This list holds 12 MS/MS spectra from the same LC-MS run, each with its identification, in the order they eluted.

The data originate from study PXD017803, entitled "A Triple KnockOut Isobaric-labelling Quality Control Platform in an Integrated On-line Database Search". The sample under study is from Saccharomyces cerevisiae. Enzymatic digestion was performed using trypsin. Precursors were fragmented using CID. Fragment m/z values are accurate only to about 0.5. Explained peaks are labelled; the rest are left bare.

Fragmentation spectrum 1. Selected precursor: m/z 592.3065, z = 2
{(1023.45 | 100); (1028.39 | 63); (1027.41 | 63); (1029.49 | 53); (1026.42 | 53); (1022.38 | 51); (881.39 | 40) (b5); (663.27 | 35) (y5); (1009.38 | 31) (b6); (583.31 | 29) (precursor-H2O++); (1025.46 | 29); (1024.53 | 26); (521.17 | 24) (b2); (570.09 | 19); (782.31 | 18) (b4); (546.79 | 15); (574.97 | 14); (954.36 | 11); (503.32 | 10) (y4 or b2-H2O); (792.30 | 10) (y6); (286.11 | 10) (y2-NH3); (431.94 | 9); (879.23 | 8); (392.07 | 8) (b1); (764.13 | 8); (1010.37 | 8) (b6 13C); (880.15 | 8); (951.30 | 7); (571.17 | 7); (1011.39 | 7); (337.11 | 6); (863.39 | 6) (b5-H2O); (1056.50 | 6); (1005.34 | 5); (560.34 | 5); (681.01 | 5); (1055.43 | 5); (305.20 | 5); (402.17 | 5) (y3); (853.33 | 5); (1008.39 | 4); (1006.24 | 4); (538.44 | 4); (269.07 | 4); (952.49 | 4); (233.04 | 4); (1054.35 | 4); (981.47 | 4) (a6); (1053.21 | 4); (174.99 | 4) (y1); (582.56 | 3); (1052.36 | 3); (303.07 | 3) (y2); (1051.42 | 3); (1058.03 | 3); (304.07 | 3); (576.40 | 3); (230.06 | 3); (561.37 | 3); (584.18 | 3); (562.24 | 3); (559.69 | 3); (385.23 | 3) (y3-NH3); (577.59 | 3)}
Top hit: [+304.2054]-SEC[+57.0215]TVQR (very high, 99%)
Chemical formula: C40[13C]7H82N15[15N]O17S | Theoretical neutral mass: 1182.5970 Da | Error: +1.2 ppm | Residues whose order the peaks leave open: C3-T4

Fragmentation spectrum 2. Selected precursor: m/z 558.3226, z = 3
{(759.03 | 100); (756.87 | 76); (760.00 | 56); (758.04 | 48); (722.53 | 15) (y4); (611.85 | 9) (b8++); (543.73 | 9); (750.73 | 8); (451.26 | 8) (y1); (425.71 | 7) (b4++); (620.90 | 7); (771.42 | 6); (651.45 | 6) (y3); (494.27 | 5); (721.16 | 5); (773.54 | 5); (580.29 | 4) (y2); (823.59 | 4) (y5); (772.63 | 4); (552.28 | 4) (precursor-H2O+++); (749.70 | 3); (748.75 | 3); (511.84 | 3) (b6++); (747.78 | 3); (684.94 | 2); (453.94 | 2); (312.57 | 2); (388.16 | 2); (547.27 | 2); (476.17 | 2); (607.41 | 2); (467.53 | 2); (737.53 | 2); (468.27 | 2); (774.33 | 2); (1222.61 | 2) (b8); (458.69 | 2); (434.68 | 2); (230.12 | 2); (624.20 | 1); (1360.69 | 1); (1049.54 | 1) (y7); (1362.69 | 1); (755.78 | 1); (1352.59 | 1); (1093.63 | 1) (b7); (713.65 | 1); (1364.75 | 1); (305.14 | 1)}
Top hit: [+304.2054]-YRPETAAEK[+304.2054] (high, 90%)
Chemical formula: C60[13C]14H121N19[15N]2O22 | Theoretical neutral mass: 1671.9405 Da | Error: +3.2 ppm | Residues whose order the peaks leave open: Y1-R2, P3-E4

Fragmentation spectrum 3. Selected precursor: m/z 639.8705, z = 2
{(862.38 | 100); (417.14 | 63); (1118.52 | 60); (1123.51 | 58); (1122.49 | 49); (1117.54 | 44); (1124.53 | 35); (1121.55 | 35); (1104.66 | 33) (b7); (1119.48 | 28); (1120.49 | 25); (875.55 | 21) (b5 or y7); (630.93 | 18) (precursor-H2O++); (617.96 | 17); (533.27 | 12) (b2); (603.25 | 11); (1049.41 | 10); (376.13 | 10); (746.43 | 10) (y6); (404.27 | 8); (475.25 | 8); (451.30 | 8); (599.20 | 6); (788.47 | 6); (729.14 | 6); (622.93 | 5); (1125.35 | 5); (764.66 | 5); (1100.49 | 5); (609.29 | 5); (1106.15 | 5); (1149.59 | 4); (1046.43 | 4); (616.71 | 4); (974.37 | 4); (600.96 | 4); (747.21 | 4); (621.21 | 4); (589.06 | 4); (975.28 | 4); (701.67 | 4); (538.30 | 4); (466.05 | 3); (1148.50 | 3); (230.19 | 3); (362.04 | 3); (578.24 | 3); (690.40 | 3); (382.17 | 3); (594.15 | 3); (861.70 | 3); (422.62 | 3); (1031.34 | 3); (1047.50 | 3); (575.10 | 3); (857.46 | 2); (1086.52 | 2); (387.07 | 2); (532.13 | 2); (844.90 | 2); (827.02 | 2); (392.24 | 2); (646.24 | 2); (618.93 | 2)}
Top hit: [+304.2054]-VEITQTQR (high, 90%)
Chemical formula: C47[13C]7H95N16[15N]O18 | Theoretical neutral mass: 1277.7246 Da | Error: +1.4 ppm | Residues whose order the peaks leave open: V1-E2, I3-Q7

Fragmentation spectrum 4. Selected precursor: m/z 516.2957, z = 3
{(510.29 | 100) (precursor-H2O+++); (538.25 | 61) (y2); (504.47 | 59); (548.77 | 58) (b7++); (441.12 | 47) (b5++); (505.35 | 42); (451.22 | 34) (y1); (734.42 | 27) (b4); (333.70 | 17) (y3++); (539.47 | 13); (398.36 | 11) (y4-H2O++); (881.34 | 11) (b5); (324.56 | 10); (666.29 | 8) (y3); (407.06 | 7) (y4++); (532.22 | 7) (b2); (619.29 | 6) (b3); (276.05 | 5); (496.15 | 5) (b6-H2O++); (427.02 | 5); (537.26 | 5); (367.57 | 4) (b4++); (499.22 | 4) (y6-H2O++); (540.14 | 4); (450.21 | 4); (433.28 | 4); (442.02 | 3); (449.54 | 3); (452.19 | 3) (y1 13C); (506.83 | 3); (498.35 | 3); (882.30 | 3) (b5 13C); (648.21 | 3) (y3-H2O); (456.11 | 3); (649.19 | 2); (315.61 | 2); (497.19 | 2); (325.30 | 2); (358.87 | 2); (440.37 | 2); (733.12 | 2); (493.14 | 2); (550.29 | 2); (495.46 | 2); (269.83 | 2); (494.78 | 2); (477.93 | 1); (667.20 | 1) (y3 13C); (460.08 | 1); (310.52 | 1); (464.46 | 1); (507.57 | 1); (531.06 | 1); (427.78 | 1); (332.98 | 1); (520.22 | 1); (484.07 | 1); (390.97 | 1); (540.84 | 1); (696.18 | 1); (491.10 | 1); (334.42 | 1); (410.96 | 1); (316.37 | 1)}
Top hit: [+304.2054]-QVSDFQSK[+304.2054] (very high, 99%)
Chemical formula: C54[13C]14H111N17[15N]2O21 | Theoretical neutral mass: 1545.8612 Da | Error: +2.6 ppm | Residues whose order the peaks leave open: Q1-V2

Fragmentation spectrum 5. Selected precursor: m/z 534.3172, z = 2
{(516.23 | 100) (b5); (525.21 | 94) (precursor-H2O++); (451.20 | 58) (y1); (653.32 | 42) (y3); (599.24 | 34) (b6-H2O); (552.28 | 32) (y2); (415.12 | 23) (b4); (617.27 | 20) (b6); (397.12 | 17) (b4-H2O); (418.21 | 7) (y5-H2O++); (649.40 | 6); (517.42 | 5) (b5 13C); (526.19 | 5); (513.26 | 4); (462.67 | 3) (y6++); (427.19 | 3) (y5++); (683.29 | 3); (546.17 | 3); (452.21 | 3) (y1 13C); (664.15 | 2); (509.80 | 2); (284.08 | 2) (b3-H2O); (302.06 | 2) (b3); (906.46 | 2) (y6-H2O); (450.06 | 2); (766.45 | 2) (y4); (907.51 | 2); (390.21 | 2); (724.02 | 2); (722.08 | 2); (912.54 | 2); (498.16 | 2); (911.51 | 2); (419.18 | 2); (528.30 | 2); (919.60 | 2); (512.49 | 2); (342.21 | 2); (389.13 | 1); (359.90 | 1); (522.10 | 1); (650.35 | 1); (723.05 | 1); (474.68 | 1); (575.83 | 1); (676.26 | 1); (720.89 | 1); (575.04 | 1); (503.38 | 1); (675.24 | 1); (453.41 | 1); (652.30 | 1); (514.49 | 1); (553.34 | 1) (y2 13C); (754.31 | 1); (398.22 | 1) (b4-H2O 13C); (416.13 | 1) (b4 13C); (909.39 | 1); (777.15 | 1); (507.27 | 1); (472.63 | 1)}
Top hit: [+42.0106]-TASLTTK[+304.2054] (very high, 99%)
Chemical formula: C39[13C]7H82N11[15N]O16 | Theoretical neutral mass: 1066.6177 Da | Error: +2.0 ppm | Residues whose order the peaks leave open: none

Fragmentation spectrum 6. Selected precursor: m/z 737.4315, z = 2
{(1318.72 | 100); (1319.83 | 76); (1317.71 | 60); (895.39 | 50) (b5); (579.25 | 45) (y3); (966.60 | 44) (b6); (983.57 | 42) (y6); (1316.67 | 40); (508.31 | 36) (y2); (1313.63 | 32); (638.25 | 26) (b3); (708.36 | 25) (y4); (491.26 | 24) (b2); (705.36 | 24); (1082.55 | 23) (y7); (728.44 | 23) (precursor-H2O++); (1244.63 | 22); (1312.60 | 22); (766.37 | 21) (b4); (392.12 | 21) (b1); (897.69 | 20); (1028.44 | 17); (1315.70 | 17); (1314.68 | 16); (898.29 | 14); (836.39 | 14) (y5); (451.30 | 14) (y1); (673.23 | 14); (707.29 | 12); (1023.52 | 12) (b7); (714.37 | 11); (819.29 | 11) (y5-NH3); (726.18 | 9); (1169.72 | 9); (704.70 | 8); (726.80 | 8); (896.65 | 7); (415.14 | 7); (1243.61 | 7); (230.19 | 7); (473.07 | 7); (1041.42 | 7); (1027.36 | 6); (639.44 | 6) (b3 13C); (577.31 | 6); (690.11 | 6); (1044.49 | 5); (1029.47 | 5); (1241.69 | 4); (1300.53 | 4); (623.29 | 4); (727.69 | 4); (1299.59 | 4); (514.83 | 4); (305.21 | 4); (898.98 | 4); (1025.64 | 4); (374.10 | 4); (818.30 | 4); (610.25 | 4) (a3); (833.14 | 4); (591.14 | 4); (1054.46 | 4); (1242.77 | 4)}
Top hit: [+304.2054]-SVFQEAGK[+304.2054] (very high, 99%)
Chemical formula: C52[13C]14H108N16[15N]2O19 | Theoretical neutral mass: 1472.8449 Da | Error: +2.4 ppm | Residues whose order the peaks leave open: none

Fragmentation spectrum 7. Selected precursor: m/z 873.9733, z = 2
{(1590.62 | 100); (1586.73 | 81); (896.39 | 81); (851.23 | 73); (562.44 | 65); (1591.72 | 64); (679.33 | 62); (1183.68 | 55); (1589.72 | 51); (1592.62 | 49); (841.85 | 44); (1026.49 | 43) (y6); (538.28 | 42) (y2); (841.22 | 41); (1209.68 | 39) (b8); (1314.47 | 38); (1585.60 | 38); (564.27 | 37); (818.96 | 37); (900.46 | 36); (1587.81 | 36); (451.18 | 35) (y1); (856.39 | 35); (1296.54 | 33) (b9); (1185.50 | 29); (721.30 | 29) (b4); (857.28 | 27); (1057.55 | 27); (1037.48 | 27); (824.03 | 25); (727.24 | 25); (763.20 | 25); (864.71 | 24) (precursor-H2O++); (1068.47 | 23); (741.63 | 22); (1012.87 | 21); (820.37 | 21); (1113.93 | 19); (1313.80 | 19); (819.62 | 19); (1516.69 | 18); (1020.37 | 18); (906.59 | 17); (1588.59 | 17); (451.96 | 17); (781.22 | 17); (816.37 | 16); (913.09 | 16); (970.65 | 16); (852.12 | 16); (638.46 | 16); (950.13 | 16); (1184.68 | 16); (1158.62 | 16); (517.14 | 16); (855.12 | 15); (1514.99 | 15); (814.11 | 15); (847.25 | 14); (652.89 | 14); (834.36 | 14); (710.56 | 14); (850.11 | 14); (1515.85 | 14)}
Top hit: [+304.2054]-ESSLFPEDSK[+304.2054] (high, 90%)
Chemical formula: C63[13C]14H123N17[15N]2O26 | Theoretical neutral mass: 1745.9297 Da | Error: +1.3 ppm | Residues whose order the peaks leave open: E1-L4, F5-D8

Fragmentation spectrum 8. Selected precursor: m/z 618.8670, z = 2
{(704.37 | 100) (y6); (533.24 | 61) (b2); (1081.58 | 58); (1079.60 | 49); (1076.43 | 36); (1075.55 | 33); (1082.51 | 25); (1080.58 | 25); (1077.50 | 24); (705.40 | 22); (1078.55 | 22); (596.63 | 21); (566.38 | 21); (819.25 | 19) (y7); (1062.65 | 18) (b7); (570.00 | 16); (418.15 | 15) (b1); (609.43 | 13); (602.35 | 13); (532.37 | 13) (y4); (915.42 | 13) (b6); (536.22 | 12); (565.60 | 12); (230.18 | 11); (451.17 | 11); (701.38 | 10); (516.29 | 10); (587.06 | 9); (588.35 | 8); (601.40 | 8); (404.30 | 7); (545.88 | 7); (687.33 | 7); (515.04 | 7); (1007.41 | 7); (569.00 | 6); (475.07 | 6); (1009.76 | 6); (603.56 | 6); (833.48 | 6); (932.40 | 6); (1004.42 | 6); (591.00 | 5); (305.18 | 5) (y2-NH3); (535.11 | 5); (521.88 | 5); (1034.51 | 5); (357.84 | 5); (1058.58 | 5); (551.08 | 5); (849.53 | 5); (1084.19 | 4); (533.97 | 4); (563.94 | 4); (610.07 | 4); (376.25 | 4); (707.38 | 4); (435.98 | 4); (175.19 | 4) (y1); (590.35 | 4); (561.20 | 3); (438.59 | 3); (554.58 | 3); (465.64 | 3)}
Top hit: [+304.2054]-LDTAPLFR (very high, 99%)
Chemical formula: C50[13C]7H93N14[15N]O15 | Theoretical neutral mass: 1235.7181 Da | Error: +1.1 ppm | Residues whose order the peaks leave open: T3-A4, P5-L6

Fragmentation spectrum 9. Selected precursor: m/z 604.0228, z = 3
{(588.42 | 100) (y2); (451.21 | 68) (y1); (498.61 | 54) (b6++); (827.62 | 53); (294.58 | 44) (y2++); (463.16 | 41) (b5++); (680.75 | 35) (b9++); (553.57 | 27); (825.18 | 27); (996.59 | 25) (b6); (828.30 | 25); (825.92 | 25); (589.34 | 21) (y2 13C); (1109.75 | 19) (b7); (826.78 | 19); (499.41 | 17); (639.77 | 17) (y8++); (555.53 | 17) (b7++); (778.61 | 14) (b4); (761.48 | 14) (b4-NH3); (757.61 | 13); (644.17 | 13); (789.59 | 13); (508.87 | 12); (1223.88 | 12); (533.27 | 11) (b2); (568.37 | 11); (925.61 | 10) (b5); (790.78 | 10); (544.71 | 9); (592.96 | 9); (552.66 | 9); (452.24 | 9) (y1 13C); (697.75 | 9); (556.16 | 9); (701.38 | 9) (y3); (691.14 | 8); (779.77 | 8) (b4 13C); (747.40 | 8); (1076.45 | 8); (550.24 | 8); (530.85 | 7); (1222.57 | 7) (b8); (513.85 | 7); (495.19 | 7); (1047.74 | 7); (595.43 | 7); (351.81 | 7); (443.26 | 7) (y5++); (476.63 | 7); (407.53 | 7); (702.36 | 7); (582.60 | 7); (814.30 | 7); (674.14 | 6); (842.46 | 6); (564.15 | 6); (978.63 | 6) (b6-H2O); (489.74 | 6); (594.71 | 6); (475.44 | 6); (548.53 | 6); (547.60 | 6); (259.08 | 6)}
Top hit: [+304.2054]-LDMNFALIHK[+304.2054] (very high, 99%)
Chemical formula: C69[13C]14H136N20[15N]2O20S | Theoretical neutral mass: 1809.0432 Da | Error: +1.8 ppm | Residues whose order the peaks leave open: L1-D2, M3-N4

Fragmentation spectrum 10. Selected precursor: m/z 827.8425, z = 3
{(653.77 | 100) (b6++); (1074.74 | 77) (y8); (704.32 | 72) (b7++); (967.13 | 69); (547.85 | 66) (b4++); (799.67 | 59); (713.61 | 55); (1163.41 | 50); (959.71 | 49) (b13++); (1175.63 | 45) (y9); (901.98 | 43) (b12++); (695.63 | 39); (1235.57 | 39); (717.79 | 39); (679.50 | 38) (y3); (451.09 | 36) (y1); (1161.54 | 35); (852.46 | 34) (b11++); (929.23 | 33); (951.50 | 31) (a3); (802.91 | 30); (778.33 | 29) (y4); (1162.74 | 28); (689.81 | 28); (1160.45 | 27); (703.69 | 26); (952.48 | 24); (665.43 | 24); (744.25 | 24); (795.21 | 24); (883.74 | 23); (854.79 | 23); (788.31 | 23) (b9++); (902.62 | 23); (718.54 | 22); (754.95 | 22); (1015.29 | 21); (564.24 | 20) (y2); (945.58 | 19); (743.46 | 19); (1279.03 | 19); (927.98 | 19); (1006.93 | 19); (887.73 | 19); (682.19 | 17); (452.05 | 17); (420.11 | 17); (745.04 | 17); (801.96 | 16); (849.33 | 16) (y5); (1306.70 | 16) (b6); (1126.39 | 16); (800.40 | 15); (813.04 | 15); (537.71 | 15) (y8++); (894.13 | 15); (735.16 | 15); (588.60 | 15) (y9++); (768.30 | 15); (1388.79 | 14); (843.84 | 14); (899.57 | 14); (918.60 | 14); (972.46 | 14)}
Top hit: [+304.2054]-K[+304.2054]LEDLVTPAGAVDLK[+304.2054] (very high, 99%)
Chemical formula: C91[13C]21H193N26[15N]3O32 | Theoretical neutral mass: 2480.4982 Da | Error: +3.0 ppm | Residues whose order the peaks leave open: K1-D4, L5-V6, P8-A9

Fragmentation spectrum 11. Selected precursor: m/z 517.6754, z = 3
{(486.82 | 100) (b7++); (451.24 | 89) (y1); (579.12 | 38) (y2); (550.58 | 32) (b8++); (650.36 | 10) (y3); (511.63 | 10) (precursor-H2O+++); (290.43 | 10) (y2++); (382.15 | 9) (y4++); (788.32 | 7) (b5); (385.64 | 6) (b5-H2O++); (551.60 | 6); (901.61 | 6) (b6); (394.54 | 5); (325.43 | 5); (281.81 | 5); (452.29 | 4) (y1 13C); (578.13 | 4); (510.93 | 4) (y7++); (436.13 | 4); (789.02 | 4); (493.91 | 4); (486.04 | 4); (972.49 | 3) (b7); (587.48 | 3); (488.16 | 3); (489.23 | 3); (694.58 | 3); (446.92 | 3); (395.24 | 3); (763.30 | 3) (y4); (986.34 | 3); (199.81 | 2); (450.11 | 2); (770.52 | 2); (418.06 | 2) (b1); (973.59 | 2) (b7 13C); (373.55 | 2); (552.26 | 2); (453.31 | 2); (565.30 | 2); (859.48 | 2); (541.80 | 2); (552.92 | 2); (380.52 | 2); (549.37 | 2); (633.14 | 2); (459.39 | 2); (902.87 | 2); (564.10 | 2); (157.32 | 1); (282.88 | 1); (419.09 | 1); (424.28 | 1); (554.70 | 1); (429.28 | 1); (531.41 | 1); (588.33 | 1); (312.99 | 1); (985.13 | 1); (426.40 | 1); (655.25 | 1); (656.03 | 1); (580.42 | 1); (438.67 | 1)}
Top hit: [+304.2054]-LIGSILAQK[+304.2054] (very high, 99%)
Chemical formula: C57[13C]14H127N17[15N]2O18 | Theoretical neutral mass: 1550.0017 Da | Error: +1.7 ppm | Residues whose order the peaks leave open: G3-I5

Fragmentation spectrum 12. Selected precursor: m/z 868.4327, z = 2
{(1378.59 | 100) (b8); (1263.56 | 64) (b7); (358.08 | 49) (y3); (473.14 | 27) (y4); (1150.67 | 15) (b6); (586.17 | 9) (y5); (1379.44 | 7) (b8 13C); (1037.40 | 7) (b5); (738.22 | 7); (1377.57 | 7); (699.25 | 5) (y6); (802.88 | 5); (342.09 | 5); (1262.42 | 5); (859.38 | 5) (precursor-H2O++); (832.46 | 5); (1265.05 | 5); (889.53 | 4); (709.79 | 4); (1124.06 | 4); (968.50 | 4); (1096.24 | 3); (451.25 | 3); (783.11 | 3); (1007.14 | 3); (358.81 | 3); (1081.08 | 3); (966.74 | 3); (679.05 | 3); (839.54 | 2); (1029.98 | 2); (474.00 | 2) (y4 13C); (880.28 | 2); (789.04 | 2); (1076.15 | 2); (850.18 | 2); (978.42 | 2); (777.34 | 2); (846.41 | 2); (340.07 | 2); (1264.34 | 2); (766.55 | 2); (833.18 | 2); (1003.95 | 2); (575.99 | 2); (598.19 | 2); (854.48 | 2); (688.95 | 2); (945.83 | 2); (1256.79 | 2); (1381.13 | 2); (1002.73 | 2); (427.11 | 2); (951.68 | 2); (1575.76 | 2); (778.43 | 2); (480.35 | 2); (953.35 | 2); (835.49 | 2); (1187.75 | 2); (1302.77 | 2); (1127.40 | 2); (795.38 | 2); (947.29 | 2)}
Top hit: [+304.2054]-YFC[+57.0215]DFLLDPEI (very high, 99%)
Chemical formula: C75[13C]7H118N15[15N]O23S | Theoretical neutral mass: 1734.8482 Da | Error: +1.5 ppm | Residues whose order the peaks leave open: Y1-F5, P9-I11